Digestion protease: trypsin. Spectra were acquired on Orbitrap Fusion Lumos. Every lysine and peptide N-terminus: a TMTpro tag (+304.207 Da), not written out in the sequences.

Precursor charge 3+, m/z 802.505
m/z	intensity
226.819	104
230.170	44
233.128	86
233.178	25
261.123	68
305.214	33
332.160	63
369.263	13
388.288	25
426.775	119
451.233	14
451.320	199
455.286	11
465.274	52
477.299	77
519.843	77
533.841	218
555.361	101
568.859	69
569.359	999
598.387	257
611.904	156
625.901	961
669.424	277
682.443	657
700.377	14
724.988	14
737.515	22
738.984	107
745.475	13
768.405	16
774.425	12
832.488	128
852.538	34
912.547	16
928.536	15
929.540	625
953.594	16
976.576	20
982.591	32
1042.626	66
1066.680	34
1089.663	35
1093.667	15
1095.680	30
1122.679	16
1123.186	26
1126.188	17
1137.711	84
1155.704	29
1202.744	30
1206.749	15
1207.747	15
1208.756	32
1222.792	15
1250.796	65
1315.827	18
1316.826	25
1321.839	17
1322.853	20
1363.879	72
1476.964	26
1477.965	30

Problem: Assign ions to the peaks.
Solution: b5^2 569.36; b6^2 625.90; b7^2 682.44; y5 929.54; y3 669.42; y2 598.39; b4^2 533.84; y1 451.32; y4 832.49; b2^2 426.78; b8^2 738.98; internal PY-CO 233.13; b5 1137.71; b3^2 477.30; b7 1363.88; internal PY 261.12; y6 1042.63; b6 1250.80; internal PYA 332.16; y5^2 465.27; b4 1066.68; b2 852.54; cleaved tag 305.21; b8 isotope 1477.97; y7 1155.70; b8 1476.96; b1 737.52; b3 953.59; b1^2 369.26

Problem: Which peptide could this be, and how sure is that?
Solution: KDTLAILLPYAFK
ID confidence: almost certain, 99%
Close rivals: none close

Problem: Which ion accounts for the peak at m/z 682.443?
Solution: You are looking at b7^2 at m/z 682.443, which corresponds to the first 7 residues (KDTLAIL), charge 2+.

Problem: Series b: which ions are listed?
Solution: b1, b2, b3, b4, b5, b6, b7 and b8.